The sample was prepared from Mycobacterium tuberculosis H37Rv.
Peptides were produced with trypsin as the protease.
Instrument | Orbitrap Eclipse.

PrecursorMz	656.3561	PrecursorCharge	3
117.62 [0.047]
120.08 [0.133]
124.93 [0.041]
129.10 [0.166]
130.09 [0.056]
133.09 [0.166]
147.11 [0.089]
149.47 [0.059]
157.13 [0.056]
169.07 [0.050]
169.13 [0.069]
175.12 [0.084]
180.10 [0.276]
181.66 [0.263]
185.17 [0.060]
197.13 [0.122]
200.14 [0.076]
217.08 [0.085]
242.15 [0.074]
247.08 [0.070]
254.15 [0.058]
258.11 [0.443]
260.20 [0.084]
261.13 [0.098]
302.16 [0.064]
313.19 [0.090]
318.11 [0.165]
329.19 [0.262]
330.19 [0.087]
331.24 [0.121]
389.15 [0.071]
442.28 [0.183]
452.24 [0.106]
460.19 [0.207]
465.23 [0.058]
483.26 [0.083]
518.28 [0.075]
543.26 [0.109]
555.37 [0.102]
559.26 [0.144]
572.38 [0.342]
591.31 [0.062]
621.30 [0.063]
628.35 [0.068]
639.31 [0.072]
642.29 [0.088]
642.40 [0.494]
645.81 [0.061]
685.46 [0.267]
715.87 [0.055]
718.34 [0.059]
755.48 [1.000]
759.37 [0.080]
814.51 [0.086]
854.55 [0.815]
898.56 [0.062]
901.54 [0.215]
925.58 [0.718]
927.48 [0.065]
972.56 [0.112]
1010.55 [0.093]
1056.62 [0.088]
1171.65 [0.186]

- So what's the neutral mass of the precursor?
  1966.046 Da, calculated as (m/z − 1.00728) × 3.

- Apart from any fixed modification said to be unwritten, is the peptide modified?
  Yes. Reportable: oxidation on M2.

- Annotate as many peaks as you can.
  572.38 [y6]; 685.46 [y7]; 901.54 [y9]; 129.10 [y1-H2O]; 120.08 [immonium F]; 197.13 [b2-CH4SO]; 331.24 [y3]; 261.13 [b2]; 147.11 [y1]; 814.51 [y8]; 260.20 [y2]; 628.35 [b6-H2O]; 927.48 [y18++]; 718.34 [b14-NH3++]; 254.15 [b3-CH4SO]; 130.09 [y1-NH3]

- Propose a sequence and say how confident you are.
  LM(+15.99)GSLKDFSASELGAIAIK - almost certain, 99%